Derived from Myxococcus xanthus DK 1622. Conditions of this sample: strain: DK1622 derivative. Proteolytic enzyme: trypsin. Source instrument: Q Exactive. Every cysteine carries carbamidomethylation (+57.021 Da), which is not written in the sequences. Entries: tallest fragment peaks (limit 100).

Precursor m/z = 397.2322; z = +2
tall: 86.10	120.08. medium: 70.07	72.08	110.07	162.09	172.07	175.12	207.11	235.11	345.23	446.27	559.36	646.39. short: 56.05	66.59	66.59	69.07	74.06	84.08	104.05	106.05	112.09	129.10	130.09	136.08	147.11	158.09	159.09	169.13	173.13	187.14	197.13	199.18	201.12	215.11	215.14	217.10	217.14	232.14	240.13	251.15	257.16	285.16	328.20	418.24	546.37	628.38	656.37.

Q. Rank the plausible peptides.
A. FSLTLGR [very strong, 99%]

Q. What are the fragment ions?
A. immonium T (74.06), immonium L/I (86.10), immonium R-NH3 (112.09), immonium F (120.08), y1-NH3+ (158.09), int(SL-CO) (173.13), y1+ (175.12), int(LT-CO) (187.14), int(LT-H2O) (197.13), int(SL) (201.12), a2+ (207.11), y2-NH3+ (215.11), int(LT) (215.14), b2-H2O+ (217.10), y2+ (232.14), b2+ (235.11), y3-NH3+ (328.20), y3+ (345.23), y4+ (446.27), y5+ (559.36), y6-H2O+ (628.38), y6+ (646.39)

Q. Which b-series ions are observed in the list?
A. b2.

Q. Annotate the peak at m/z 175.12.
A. The peak at m/z 175.12 is y1+: the last residue (R), charge 1+.

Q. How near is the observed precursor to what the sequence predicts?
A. The m/z should be 397.2320 in theory, so the error is +0.6 ppm.

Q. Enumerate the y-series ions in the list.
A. y1, y2, y3, y4, y5 and y6.